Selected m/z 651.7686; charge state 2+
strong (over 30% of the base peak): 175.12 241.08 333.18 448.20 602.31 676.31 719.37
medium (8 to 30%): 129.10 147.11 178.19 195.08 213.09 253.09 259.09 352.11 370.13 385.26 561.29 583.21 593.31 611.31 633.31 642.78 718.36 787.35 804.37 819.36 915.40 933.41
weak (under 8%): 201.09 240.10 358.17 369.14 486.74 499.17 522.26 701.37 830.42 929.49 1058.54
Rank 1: (pyro)-QEEEQDLDGEK (very strong, 99%)
PTMs: cyclisation to pyroglutamate on the N-terminus
Error: -2.5 ppm
Backbone bonds with an ion: 8 of 10
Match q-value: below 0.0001
Protein match: Matrix-remodeling-associated protein 7 (MXRA7, P84157)
Location: 114-124
Protein's organism: Homo sapiens
Residues whose order the peaks leave open: Q1-E2, G9-E10
Annotation:
147.11  y1
333.18  y3
448.20  y4
561.29  y5
676.31  y6
804.37  y7
933.41  y8
241.08  b2
370.13  b3
499.17  b4
129.10  y1-18
787.35  y7-17
915.40  y8-18
352.11  b3-18
213.09  a2
259.09  internal EE

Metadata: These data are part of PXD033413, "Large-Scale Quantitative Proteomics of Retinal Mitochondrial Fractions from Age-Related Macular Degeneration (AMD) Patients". Sample species: Homo sapiens. Sample conditions: material: retinal pigment epithelium, organelle-enriched fraction; clinical group: early AMD (Minnesota Grading System stage 2). The sample was digested using trypsin. The measurements were made on Orbitrap Fusion Lumos.